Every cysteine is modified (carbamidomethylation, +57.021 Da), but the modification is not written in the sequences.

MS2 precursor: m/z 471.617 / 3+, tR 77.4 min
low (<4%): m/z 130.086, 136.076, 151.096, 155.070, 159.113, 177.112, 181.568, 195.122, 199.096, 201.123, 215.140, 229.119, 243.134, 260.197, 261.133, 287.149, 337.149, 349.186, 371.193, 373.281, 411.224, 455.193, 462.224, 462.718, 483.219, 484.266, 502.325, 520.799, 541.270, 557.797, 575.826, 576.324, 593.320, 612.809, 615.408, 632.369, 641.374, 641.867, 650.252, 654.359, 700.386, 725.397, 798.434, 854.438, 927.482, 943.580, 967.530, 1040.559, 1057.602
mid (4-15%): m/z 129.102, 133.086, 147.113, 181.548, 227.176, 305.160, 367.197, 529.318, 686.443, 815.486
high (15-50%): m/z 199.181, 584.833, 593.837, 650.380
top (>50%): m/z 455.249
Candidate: ILENKEALELLK
Confidence: 0.99
Molecular formula: C64H113N15O20
Backbone bonds with an ion: 11 of 11
Protein: Alpha-enolase (Eno1, P17182)
Position in protein: 217-228
Species: Mus musculus
Termini: one end was not made by the enzyme
Order taken from the database: none
Ion assignments: 129.102 y(1)-H2O+ | 130.086 y(1)-NH3+ | 147.113 y(1)+ | 199.181 a(2)+ | 215.140 int LE-CO | 227.176 b(2)+ | 243.134 int LE | 260.197 y(2)+ | 373.281 y(3)+ | 502.325 y(4)+ | 520.799 y(9)-NH3++ | 529.318 y(9)++ | 584.833 y(10)-H2O++ | 593.837 y(10)++ | 615.408 y(5)+ | 641.374 y(11)-H2O++ | 641.867 y(11)-NH3++ | 650.380 y(11)++ | 686.443 y(6)+ | 798.434 b(7)+ | 815.486 y(7)+ | 943.580 y(8)+ | 1040.559 b(9)+

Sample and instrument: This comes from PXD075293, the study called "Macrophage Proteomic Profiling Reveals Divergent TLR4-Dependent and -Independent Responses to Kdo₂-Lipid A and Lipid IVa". The sample was sourced from Mus musculus. Sample details: strain: immortalized bone-marrow-derived macrophages (iBMDM); material: cells; genotype: wild type; treatment: Pam3CSK4 priming then transfected Kdo2-lipid A (double stimulation); time: 6 h priming then 24 h transfection. Digestion: trypsin. The measurements used LTQ Orbitrap Elite as the mass spectrometer and HCD for fragmentation.